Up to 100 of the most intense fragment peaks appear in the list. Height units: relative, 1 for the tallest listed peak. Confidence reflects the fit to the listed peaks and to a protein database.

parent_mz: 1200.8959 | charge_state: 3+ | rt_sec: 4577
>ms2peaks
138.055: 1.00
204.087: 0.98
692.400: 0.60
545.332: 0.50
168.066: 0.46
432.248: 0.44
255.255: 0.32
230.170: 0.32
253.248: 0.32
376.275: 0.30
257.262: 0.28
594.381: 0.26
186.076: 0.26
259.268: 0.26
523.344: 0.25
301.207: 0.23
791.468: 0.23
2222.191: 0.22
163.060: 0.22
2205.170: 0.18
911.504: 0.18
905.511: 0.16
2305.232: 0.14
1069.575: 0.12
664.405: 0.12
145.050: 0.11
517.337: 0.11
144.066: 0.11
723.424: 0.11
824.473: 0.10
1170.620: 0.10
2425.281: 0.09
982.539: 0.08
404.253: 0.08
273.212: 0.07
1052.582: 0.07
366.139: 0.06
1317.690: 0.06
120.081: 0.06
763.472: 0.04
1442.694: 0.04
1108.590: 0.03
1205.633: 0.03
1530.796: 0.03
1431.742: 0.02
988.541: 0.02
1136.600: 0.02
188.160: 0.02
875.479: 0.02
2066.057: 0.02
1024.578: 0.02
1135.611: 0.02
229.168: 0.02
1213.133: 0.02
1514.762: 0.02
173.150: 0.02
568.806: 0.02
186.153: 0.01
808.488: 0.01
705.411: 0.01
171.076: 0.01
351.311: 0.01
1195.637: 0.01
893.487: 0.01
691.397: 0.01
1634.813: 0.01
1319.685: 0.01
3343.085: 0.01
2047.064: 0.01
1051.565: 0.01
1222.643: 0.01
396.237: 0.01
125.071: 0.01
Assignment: (+229.16)-AMLFVN(+1378.48)FTSASTEAFK(+229.16) (highly likely)
Modifications: a TMT 6/10/11-plex tag on the N-terminus, an N-glycan of composition HexNAc2Hex6 on N6 and a TMT 6/10/11-plex tag on K16 | Elemental formula: C149[13C]8H248N22[15N]2O68S | Precursor mass error: +1.2 ppm | Intensity explained: 78% | Source protein: Protein disulfide-isomerase (KIW84_052612, A0A9D4WP68) | Taxon: Pisum sativum | Observed mass: 3599.666 Da
Ion assignments: 120.081 is Imm-F | 138.055 is ox HexNAc fragment | 144.066 is ox HexNAc fragment | 168.066 is ox HexNAc-2H2O | 186.076 is ox HexNAc-H2O | 204.087 is ox HexNAc | 230.170 is tag ion | 273.212 is a1+ | 301.207 is b1+ | 366.139 is ox HexHexNAc | 376.275 is y1+ | 404.253 is a2+ | 432.248 is b2+ | 517.337 is a3+ | 523.344 is y2+ | 545.332 is b3+ | 594.381 is y3+ | 664.405 is a4+ | 692.400 is b4+ | 705.411 is y4-H2O+ | 723.424 is y4+ | 763.472 is a5+ | 791.468 is b5+ | 824.473 is y5+ | 893.487 is y6-H2O+ | 905.511 is b6+ | 911.504 is y6+ | 982.539 is y7+ | 1024.578 is a7+ | 1051.565 is y8-H2O+ | 1052.582 is b7+ | 1069.575 is y8+ | 1135.611 is b8-H2O+ | 1136.600 is b8-NH3+ | 1170.620 is y9+ | 1213.133 is Y1++ | 1222.643 is b9-H2O+ | 1317.690 is y10+ | 1431.742 is y11+ | 1530.796 is y12+ | 2222.191 is Y0+ | 2425.281 is Y1+

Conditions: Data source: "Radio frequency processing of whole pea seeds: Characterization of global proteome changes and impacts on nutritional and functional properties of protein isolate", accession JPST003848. The sample analysed here came from Lathyrus oleraceus subsp. oleraceus. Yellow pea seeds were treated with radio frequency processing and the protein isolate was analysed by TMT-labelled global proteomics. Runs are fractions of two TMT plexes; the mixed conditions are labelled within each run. Conditions of this sample: material: seed protein isolate. Peptides were generated by digestion with trypsin. Run on Q Exactive.